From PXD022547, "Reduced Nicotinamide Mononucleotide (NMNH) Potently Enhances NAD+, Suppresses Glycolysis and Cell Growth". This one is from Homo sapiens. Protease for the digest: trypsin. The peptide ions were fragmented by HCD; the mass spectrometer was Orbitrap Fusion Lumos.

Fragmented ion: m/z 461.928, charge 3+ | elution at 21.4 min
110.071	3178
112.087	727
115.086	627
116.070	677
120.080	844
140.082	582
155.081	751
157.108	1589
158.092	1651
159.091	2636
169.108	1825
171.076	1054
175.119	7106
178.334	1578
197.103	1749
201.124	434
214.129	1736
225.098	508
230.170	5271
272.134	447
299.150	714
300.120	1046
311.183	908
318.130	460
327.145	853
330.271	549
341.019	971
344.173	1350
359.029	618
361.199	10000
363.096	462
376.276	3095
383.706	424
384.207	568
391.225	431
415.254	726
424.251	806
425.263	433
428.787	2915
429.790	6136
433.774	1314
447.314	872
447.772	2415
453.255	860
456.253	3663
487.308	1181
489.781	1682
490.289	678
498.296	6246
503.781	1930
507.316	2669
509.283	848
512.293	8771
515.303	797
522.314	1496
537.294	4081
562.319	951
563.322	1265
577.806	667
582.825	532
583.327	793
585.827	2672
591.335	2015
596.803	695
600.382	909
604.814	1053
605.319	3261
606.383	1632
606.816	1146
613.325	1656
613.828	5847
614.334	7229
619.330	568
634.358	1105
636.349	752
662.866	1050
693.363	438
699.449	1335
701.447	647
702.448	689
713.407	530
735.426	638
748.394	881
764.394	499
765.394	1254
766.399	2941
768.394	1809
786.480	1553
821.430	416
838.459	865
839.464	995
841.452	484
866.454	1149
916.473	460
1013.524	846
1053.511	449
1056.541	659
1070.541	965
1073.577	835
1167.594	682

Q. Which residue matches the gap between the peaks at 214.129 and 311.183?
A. The spacing of 97.054 matches proline (P), whose residue mass is 97.053.

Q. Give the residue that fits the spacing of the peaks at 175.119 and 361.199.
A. Peak-to-peak difference 186.080; matches tryptophan (W), residue mass 186.079.

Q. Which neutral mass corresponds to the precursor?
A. 1382.762 Da. Working: subtract the proton mass 1.00728 from the m/z, then multiply by 3.

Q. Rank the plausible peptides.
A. RGPPEK[TMT6plex]EWR (confidence 0.99)

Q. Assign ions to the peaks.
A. 361.199 (y2), 512.293 (b7^2), 614.334 (y8^2), 175.119 (y1), 230.170 (cleaved tag), 537.294 (y6^2), 456.253 (p-17^3), 585.827 (y7^2), 159.091 (immonium W), 447.772 (b6^2), 503.781 (b7-17^2), 197.103 (b2-17), 214.129 (b2), 158.092 (y1-17), 157.108 (y1-18), 344.173 (y2-17), 311.183 (b3), 424.251 (y4^2), 112.087 (immonium R-17)

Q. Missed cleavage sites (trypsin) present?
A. The chain stayed uncut after R1 and K6, which makes 2.

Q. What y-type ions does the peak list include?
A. y1, y2, y4, y6, y7 and y8.